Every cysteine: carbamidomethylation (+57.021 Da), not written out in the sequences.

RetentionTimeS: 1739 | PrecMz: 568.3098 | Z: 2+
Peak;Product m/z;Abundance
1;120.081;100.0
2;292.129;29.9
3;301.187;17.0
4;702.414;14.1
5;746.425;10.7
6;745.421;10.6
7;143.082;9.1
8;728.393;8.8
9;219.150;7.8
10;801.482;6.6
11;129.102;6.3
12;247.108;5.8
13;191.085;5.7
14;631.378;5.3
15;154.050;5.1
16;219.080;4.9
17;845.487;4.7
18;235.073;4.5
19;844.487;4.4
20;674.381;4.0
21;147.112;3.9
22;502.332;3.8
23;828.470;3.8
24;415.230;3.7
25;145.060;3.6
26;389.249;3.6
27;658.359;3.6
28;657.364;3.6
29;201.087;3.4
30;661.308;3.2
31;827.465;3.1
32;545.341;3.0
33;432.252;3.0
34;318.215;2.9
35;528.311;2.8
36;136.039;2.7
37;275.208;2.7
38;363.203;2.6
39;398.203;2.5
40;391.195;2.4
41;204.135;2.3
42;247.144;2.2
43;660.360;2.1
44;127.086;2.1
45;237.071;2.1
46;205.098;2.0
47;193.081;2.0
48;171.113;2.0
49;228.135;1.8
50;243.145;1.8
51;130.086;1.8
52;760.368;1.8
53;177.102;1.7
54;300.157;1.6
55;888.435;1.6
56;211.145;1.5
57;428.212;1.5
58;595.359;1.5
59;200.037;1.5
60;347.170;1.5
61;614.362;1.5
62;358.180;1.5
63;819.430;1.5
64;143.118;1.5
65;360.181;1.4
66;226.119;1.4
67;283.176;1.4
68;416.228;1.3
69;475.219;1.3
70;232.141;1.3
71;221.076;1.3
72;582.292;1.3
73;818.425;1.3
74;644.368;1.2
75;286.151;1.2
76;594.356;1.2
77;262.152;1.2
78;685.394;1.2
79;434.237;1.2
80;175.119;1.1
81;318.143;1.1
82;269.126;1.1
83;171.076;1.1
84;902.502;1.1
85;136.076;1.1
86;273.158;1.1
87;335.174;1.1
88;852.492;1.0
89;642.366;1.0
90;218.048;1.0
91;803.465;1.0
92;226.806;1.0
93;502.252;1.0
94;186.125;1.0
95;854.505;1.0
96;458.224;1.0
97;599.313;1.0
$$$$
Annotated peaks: y1 +K at 147.112, y2 +K(carb) at 318.215, y3 +N at 432.252, y4 +L at 545.341, y5 +E at 674.381, y6 +A at 745.421, y7 +V at 844.487, b2 +SG at 145.060, b3 +F at 292.129, b4 +V at 391.195, y1-H2O at 129.102, y1-NH3 at 130.086, y2-NH3 at 301.187, y3-NH3 at 415.230, y4-NH3 at 528.311, y5-NH3 at 657.364, y6-NH3 at 728.393, y7-NH3 at 827.465, a4 at 363.203, internal-VA-CO at 143.118, internal-VA at 171.113, internal-GF-CO at 177.102, internal-AE at 201.087, internal-GF at 205.098, internal-FV-CO at 219.150, internal-LN at 228.135, internal-FV at 247.144, internal-NK(carb) at 286.151, internal-VAE at 300.157, internal-AELN at 428.212, F immonium at 120.081, y7 M+1 at 845.487
Best hit: SGFVAELNK(carb)K [probable]
Mods: carbamylation on K9 | Chemical formula: C50H82N14O16 | Theoretical neutral mass: 1134.6033 Da | Error: +1.5 ppm | Share of listed intensity explained: 61% | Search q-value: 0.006 | Measured neutral mass: 1134.605 Da

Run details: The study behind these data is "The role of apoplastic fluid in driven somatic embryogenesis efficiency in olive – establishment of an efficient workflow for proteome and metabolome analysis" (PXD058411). Origin (species): Olea europaea subsp. europaea. The sample: strain: cultivar Galega vulgar, embryogenic line; material: conditioned culture medium (secretome). For digestion, trypsin was used. Data were collected on Orbitrap Exploris 240.